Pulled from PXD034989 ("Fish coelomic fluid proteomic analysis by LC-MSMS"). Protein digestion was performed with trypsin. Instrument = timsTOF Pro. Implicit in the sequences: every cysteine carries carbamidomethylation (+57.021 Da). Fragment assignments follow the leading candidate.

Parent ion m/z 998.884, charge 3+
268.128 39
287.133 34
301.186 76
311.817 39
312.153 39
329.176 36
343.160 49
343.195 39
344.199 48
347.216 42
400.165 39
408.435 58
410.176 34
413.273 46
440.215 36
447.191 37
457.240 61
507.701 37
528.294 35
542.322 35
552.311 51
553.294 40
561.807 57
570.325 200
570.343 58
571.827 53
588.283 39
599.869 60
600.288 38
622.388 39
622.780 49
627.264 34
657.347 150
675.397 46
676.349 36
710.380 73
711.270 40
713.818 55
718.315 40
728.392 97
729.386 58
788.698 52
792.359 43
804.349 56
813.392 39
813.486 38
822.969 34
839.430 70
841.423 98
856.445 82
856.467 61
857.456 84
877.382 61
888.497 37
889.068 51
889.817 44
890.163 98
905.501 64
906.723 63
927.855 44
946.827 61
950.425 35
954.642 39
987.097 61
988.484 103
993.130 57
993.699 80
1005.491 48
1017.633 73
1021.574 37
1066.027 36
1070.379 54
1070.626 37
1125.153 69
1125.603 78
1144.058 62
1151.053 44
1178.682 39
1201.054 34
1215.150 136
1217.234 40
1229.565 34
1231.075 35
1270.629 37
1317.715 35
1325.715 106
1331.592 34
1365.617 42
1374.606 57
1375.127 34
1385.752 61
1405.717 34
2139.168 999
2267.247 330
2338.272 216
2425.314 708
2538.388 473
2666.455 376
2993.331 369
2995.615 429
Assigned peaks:
- SAQ internal, 287.133
- y3, 301.186
- b3-NH3, 312.153
- b3, 329.176
- VDQ internal, 343.160
- TLQ internal, 343.195
- SVLI internal, 413.273
- b4-NH3, 440.215
- b4, 457.240
- b5-H2O, 552.311
- b5-NH3, 553.294
- b5, 570.325
- b6, 657.347
- b7-H2O, 710.380
- b7, 728.392
- b8-NH3, 839.430
- b8, 856.445
- b8 13C, 857.456
- y9, 954.642
- y20^2, 1021.574
- y22-NH3^2, 1125.603
- y21, 2139.168
- y22, 2267.247
- y23, 2338.272
- y24, 2425.314
- y25, 2538.388
- y26, 2666.455
Candidate peptides: {"NTLQLSAQPGSLCGLSAVDQSVLILKPGK": 0.90}
Formula: C130H224N36O42S
Monoisotopic mass: 2993.6220 Da
Share of listed intensity explained: 51%
Measured neutral mass: 2993.630 Da